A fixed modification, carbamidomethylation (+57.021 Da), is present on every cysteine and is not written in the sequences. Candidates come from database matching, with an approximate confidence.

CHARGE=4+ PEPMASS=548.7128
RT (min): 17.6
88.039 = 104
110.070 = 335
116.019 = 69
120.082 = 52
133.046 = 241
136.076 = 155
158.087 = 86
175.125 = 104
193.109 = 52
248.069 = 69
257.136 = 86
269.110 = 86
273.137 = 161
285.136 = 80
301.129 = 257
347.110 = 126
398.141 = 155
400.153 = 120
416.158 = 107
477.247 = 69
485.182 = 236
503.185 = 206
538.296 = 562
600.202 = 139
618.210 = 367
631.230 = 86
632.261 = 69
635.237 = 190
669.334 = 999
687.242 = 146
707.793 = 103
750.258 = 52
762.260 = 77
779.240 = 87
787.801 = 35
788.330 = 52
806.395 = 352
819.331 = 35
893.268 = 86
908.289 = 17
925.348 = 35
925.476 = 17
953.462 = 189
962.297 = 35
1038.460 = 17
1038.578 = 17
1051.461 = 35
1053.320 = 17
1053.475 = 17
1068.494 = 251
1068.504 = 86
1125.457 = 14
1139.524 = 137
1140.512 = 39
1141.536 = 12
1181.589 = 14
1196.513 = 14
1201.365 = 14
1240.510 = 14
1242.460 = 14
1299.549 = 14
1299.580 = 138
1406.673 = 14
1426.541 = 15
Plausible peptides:
1. HYDSDCDCADFHMYLSR (confidence 99%)
Mods: only the fixed ones | Elemental formula: C91H126N26O32S3 | Monoisotopic mass: 2190.8194 Da | Precursor mass error: +1.2 ppm | Explained intensity: 71% | Cleavages seen: 12 of 16 | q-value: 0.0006 | Organism: Bos taurus | Observed mass: 2190.822 Da
Annotation: 538.30 y(4), 669.33 y(5) +M, 806.40 y(6) +H, 953.46 y(7) +F, 1068.49 y(8) +D, 1139.52 y(9) +A, 1299.55 y(10) +C, 707.79 y(11)^2+ +D, 787.80 y(12)^2+ +C, 631.23 y(15)^3+ +DSD, 301.13 b(2) +HY, 416.16 b(3) +D, 503.19 b(4) +S, 618.21 b(5) +D, 893.27 b(7) +CD, 1053.32 b(8) +C, 762.26 b(12)^2+, 1051.46 y(8)-NH3, 398.14 b(3)-H2O, 485.18 b(4)-H2O, 600.20 b(5)-H2O, 273.14 a(2), 257.14 internal-FH-CO, 285.14 internal-FH, 88.04 imm. D, 110.07 imm. H, 120.08 imm. F, 136.08 imm. Y

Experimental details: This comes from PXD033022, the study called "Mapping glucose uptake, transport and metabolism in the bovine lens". Species of origin: Bos taurus. Digestion was done with trypsin. Recorded on TripleTOF 5600.